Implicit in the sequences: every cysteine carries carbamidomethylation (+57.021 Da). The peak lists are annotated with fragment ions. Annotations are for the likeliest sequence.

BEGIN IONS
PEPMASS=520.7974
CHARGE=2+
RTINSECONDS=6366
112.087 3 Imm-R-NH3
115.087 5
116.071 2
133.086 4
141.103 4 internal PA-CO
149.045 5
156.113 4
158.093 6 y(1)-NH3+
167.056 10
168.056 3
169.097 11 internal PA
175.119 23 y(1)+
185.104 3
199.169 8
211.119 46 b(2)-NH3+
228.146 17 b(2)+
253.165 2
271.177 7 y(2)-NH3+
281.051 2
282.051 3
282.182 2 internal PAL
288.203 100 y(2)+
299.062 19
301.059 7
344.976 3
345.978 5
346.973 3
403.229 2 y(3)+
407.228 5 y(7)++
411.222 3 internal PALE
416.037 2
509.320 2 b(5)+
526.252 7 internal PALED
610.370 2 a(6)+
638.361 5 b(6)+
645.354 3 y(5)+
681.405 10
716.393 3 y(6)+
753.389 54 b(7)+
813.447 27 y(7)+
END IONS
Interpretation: ARPALEDLR
Confidence: 99%
Could also be: none
Molecular formula: C44H77N15O14
Backbone bonds with an ion: 7 of 8
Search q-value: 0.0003
Protein: Apolipoprotein A-I (APOA1, P02648)
Protein's organism: Canis lupus
Observed mass: 1039.580 Da

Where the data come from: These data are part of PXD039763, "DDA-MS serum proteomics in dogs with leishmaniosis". Sample: Canis lupus familiaris. Sample conditions: material: serum; extract: SCX elution 100 mM NH4HCO3. Proteins were digested with trypsin. Instrument = Q Exactive.